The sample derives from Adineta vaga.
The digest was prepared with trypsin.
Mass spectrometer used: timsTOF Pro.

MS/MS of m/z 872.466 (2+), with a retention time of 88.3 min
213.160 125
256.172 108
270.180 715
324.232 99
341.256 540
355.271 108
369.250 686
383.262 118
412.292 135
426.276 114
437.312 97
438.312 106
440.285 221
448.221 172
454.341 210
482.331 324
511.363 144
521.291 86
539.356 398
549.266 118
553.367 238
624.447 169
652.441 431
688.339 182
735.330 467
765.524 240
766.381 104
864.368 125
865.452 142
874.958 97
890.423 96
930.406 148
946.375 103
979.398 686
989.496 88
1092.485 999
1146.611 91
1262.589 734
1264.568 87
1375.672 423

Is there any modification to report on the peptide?
None to report.

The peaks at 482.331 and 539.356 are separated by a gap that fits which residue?
Observed 57.025, residue mass 57.021, matched to glycine (G).

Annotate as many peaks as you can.
| m/z | ion |
|---|---|
| 448.221 | y3 +DWK |
| 549.266 | y4 +T |
| 735.330 | y6 +GE |
| 864.368 | y7 +E |
| 979.398 | y8 +D |
| 1092.485 | y9 +I |
| 1262.589 | y11 +GL |
| 1375.672 | y12 +L |
| 688.339 | y12++ |
| 766.381 | y14++ +GV |
| 213.160 | b2 +IV |
| 270.180 | b3 +G |
| 369.250 | b4 +V |
| 482.331 | b5 +L |
| 539.356 | b6 +G |
| 652.441 | b7 +L |
| 765.524 | b8 +I |
| 341.256 | a4 |
| 454.341 | a5 |
| 511.363 | a6 |
| 624.447 | a7 |
| 383.262 | int VLGL |

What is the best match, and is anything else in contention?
{"IVGVLGLIDEGETDWK": 0.99}